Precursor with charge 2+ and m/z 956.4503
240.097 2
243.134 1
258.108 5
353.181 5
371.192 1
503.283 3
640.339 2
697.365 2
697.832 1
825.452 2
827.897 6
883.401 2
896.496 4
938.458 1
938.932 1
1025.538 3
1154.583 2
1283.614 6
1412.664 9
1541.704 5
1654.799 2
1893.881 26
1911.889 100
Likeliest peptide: EQLEEEEEAKH(cam)NLEK (toss-up, 55%) / EQLEEEEEAK(cam)HNLEK (long shot, 20%)
Same sequence; the site is what is uncertain.
Assigned peaks (top candidate): precursor 1911.889 | y11 1412.664 | y13++ 827.897 | y10 1283.614 | b2 258.108 | y12 1541.704 | b3-H2O 353.181 | y7 896.496 | y8 1025.538 | y4 503.283 | y5 697.365 | b2-H2O 240.097 | y13 1654.799 | y9 1154.583 | y6 825.452 | b14++ 883.401 | b3 371.192 | y11-H2O++ 697.832

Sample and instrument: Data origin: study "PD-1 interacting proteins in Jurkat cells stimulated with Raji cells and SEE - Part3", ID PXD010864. Sample species: Homo sapiens. Conditions of this sample: strain: Jurkat T cells with Raji B cells; material: cell lysate; extract: Strep-Tactin affinity purification of PD-1 complexes. Digestion protease: trypsin. Spectra from Orbitrap Fusion Lumos. Multiply charged fragments may be listed at their singly charged m/z, since the data were charge-deconvoluted.